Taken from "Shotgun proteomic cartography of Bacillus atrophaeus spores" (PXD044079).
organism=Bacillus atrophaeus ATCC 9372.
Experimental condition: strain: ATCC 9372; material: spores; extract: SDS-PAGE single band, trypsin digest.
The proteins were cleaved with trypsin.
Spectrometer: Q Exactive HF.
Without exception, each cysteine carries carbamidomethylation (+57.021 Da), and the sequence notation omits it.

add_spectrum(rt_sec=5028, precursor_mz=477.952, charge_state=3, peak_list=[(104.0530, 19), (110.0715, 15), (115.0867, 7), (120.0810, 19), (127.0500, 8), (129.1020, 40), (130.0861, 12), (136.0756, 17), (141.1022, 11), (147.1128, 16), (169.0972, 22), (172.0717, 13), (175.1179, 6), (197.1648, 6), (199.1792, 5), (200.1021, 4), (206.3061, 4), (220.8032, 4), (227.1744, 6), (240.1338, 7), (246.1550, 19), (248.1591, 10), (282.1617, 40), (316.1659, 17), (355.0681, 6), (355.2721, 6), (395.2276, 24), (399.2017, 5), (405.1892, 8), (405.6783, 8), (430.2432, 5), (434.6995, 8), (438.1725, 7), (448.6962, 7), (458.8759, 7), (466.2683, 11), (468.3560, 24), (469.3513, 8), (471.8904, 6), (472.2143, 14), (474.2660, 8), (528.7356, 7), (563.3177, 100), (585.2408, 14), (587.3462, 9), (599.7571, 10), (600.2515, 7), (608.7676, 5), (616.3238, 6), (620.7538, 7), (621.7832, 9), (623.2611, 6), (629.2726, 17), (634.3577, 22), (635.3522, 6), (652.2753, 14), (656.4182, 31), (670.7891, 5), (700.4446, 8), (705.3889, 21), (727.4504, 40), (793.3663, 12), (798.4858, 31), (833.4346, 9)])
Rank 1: KLILMGAAAPAFTK (prob. 99%)
Calculated monoisotopic mass: 1430.8319 Da
Matched intensity: 61%
Bond coverage: 10 of 13
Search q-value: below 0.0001
Protein match: Hydrolase (BATR1942_03085, A0ABN3Z6U3)
Species: Bacillus atrophaeus
Measured neutral mass: 1430.834 Da
Order not shown by the fragments: K1-I3, M5-G6
Annotation: y1 147.11, y2 248.16, y3 395.23, y4 466.27, y5 563.32, y5 2+ 282.16, y6 634.36, y7 705.39, b3 355.27, b4 468.36, b6 656.42, b7 727.45, b8 798.49, y1-H2O 129.10, y1-NH3 130.09, internal AP-CO 141.10, internal AP 169.10, internal LI-CO 199.18, internal GAA 200.10, internal LI 227.17, internal AAP 240.13, internal PAF 316.17, immonium M 104.05, immonium F 120.08